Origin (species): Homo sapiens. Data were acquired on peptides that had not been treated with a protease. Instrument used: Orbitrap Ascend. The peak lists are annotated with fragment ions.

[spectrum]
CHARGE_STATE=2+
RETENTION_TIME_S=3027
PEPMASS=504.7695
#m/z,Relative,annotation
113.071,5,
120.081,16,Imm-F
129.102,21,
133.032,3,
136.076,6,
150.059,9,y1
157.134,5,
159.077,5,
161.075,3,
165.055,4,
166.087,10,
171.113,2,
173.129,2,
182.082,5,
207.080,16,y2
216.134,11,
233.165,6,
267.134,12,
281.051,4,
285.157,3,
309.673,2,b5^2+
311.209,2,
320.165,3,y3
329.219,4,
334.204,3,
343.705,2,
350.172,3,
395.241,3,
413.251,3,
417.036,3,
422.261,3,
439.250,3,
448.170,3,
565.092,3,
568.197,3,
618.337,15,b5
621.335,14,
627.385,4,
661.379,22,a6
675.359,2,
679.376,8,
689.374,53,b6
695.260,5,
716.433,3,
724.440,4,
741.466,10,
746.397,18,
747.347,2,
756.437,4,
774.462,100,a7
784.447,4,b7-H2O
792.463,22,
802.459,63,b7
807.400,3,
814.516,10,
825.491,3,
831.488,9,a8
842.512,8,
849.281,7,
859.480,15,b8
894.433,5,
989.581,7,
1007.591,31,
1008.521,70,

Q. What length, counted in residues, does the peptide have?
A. Number of residues: 9.

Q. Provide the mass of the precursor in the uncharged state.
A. Neutral mass = 2 × (m/z − 1.00728) = 1007.524 Da.

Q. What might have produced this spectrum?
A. RKFGEAIGM - 99%
Apparently also in the isolation window: SKLKNGLTF, 2+, precursor 504.30. Ions: y1 166.087, b2 216.134, y2 267.134, b3 329.219, y6 679.376, b7 741.466, y7 792.463, b8 842.512